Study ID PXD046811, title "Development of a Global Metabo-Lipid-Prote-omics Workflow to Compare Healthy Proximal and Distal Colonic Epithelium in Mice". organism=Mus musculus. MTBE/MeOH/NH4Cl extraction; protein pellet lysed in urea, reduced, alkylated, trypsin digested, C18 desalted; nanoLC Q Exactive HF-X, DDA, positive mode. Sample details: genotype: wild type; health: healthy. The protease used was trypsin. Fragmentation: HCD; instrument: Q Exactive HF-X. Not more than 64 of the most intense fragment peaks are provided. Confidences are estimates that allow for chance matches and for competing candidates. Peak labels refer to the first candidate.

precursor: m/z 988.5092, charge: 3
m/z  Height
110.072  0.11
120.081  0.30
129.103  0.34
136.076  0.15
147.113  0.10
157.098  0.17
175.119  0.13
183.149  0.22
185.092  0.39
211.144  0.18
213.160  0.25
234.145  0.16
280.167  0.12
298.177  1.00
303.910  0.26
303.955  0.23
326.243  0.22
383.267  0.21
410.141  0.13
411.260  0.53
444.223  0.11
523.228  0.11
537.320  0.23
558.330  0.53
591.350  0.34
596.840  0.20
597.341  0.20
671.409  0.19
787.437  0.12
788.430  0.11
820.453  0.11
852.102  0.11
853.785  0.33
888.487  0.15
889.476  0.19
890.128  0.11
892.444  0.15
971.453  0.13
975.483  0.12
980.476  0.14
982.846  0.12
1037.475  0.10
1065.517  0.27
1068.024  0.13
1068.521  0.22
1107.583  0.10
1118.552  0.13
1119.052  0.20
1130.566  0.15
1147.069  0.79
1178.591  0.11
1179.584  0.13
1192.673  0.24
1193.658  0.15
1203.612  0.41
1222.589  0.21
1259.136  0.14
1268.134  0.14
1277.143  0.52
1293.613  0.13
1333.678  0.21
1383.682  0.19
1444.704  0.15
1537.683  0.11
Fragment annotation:
  110.072 Imm-H
  120.081 Imm-F
  129.103 y1-H2O
  147.113 y1
  157.098 a2
  183.149 PI-CO internal
  185.092 b2
  211.144 PI internal
  234.145 y2
  280.167 b3-H2O
  298.177 b3
  383.267 a4
  411.260 b4
  558.330 b5
  591.350 y5
  596.840 y10++
  597.341 y10++ isotope
  671.409 b6
  820.453 y7
  982.846 p-NH3+++
  1068.024 y18++
  1068.521 y18++ isotope
  1118.552 y19++
  1119.052 y19++ isotope
  1147.069 y20++
  1192.673 y10
  1203.612 y21++
  1268.134 y22-H2O++
  1277.143 y22++
  1333.678 y23++
Peptide: SPIIFIGTGEHIDDFEPFKTQPFISK
Estimated probability: 90%
Mods: none | Error: -2.0 ppm | Intensity explained: 61% | Cleavages seen: 12 of 25 | Observed mass: 2962.506 Da